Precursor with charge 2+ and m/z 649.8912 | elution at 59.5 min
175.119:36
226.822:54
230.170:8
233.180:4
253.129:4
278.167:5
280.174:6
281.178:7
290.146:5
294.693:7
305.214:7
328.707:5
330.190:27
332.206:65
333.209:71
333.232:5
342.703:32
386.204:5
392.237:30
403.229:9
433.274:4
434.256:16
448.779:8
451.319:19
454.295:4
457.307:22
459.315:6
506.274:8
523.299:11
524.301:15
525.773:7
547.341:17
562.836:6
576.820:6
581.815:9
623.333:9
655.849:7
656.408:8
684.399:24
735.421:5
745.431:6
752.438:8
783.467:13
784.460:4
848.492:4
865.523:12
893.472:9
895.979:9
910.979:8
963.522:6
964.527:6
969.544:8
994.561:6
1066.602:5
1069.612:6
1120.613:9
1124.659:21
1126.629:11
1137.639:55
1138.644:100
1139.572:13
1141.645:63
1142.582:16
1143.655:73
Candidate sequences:
#1 (tmtpro)-EIHVLLDR (0.90)
#2 (tmtpro)-EIHVILDR (0.10)
Calculated mass: 1297.7679 Da; Cleavages seen: 7 of 7; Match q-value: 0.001; From protein: Efflux transporter (nolG, Q6MIU0); Taxon: Bdellovibrio bacteriovorus; Neutral mass: 1297.768 Da; Order taken from the database: none
Peak labels for the first candidate: y1 = 175.119; y2 = 290.146; y3 = 403.229; y6 = 752.438; y7 = 865.523; b1 = 434.256; b2 = 547.341; b3 = 684.399; b4 = 783.467; b4 2+ = 392.237; b5 2+ = 448.779; b7 = 1124.659; b7 2+ = 562.836; y3-NH3 = 386.204; y7-NH3 = 848.492; a3 = 656.408; whole tag = 305.214

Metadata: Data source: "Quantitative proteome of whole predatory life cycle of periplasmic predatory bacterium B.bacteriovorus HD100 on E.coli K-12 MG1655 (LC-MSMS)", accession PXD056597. Derived from Bdellovibrio bacteriovorus HD100. Recorded for this sample: strain: HD100 and K-12 MG1655; material: cell pellet; genotype: wild type; medium: Ca/HEPES buffer. The peptides result from digestion with trypsin. Recorded on Orbitrap Fusion Lumos.